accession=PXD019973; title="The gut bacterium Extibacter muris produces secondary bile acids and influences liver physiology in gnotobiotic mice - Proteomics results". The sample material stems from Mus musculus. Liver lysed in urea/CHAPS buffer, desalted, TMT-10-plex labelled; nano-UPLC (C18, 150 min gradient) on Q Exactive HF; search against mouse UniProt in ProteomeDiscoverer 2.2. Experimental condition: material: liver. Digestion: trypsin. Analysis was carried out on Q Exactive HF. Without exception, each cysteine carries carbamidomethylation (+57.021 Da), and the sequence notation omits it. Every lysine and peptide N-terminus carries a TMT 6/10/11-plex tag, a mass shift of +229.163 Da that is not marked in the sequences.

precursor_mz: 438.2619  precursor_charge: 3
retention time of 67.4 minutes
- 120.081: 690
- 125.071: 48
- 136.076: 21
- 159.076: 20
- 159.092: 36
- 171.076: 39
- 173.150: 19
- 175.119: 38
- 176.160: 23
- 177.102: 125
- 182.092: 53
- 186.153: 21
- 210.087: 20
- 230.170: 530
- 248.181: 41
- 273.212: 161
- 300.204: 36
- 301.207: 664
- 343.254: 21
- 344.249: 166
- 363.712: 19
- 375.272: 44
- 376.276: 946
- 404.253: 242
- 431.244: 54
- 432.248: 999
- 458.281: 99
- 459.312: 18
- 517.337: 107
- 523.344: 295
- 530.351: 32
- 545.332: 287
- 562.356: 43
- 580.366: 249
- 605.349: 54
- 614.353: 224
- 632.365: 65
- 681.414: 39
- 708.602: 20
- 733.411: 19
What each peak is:
- 120.081: imm F
- 159.076: TG internal
- 230.170: whole tag
- 273.212: a1+
- 301.207: b1+
- 376.276: y1+
- 404.253: a2+
- 432.248: b2+
- 517.337: a3+
- 523.344: y2+
- 545.332: b3+
- 562.356: y3-H2O+
- 580.366: y3+
- 614.353: b4-H2O+
- 632.365: b4+
- 681.414: y4+
- 733.411: b5+
Match: AMLSTGFK (confidence 99%)
Modified residues: only the fixed ones | Formula: C54[13C]8H103N11[15N]2O15S | Calculated mass: 1311.7626 Da | Mass error: +0.9 ppm | Cleavages seen: 7 of 7 | Stretches of unproven order: none